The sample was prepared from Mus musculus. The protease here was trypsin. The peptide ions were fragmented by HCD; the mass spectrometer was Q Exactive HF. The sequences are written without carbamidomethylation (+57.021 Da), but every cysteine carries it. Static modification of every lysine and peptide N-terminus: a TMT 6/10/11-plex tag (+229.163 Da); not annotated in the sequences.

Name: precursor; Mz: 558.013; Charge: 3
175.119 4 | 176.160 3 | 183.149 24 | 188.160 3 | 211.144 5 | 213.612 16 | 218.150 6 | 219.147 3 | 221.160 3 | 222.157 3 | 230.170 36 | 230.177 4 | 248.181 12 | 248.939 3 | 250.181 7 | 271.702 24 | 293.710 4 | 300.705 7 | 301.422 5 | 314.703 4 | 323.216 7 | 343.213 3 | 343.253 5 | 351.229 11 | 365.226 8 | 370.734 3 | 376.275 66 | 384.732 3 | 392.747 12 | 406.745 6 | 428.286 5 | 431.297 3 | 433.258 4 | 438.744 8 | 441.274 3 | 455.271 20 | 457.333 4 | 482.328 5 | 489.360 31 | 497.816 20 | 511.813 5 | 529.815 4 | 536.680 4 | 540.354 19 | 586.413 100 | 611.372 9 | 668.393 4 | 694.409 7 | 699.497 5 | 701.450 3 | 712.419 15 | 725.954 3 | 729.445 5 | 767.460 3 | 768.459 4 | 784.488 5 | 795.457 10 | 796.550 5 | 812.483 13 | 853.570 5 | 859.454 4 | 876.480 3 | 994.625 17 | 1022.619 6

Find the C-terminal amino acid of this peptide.
Lysine, symbol K.

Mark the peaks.
376.275  y1
489.360  y2
586.413  y3
293.710  y3 2+
699.497  y4
796.550  y5
343.253  b1
250.181  b2 2+
314.703  b3 2+
729.445  b4
365.226  b4 2+
876.480  b5
438.744  b5 2+
482.328  b2-NH3
611.372  b3-NH3
712.419  b4-NH3
812.483  b5-CH4SO
859.454  b5-NH3
1022.619  b7-CH4SO
701.450  a4
536.680  p-CH4SO 3+
183.149  int. PL-CO
211.144  int. PL
230.170  tag ion

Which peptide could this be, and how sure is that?
  LRETM(+15.99)PLPLK	firm